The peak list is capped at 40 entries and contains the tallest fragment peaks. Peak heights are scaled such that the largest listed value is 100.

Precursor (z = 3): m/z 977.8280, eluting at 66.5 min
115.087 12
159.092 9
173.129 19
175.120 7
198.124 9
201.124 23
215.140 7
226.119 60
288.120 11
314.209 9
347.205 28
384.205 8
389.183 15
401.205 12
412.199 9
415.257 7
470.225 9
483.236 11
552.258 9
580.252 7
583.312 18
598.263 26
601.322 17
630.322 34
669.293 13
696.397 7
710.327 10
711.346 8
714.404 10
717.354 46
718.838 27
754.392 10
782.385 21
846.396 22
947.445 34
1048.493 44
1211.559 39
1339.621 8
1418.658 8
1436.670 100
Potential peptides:
  SIITGELPAGWADALPQYTTESPADATR, probability 90%
Modifications: none
Formula: C129H199N33O45
Mass error: +11.0 ppm
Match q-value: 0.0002
Neutral mass: 2930.462 Da
Order taken from the database: S1-I2, G5-E6, P8-L15, P23-D25, A26-T27
Interpreted peaks: 1436.67 (y13) | 226.12 (internal PQ) | 717.35 (y7) | 1048.49 (y10) | 1211.56 (y11) | 947.45 (y9) | 630.32 (y6) | 347.21 (y3) | 718.84 (y13^2) | 598.26 (internal PAGWAD) | 201.12 (b2) | 846.40 (y8) | 173.13 (a2) | 583.31 (b6-H2O) | 601.32 (b6) | 389.18 (internal PQY) | 401.21 (internal ITGE) | 288.12 (internal TGE) | 483.24 (internal PAGWA) | 714.40 (b7) | 710.33 (y13-NH3^2) | 198.12 (internal PQ-CO) | 314.21 (b3) | 412.20 (internal PAGW) | 159.09 (immonium W) | 1339.62 (y12) | 1418.66 (y13-H2O) | 215.14 (internal IT) | 415.26 (b4) | 175.12 (y1) | 696.40 (b7-H2O)

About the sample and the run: Organism(s): Triticum aestivum. Sample conditions: material: protoplasts; genotype: transient expression of TaSGT1-GFP; treatment: bait TaSGT1-GFP; time: 16 h after transfection; extract: immunoprecipitation eluate. Proteins were cut into peptides with trypsin. Note that fragmentation was by HCD.